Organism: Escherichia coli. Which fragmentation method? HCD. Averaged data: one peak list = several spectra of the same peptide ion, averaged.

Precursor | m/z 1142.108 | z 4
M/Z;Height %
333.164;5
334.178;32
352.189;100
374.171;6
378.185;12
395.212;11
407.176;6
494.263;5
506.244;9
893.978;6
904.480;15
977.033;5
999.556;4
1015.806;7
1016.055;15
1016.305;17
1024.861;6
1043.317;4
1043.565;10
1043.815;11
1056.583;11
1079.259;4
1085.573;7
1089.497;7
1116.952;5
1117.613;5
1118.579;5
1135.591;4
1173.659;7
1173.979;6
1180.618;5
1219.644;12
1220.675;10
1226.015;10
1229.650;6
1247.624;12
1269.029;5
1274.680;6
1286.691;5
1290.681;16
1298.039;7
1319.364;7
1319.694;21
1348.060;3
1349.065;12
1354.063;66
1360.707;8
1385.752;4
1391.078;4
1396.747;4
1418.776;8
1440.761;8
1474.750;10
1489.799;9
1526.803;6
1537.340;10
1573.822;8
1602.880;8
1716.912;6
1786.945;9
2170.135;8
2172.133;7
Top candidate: VFMQPASEGTGIIAGGAMRAVLEVAGVHNVLAKAYGSTNPINVVR
P(correct): 90%
PTMs: none; Explained intensity: 29%; Bond coverage: 13 of 44; From protein: Small ribosomal subunit protein uS5 (rpsE, P0A7W1); Organism: Escherichia coli
Peak labels:
999.556: y9
1056.583: y10
1219.644: y11
1290.681: y12
1418.776: y13
1489.799: y14
1602.880: y15
977.033: y18++
1226.015: y37+++
1269.029: y38+++
1298.039: y39+++
1354.063: y41+++
1396.747: y42+++
378.185: b3
506.244: b4
407.176: internal-FMQ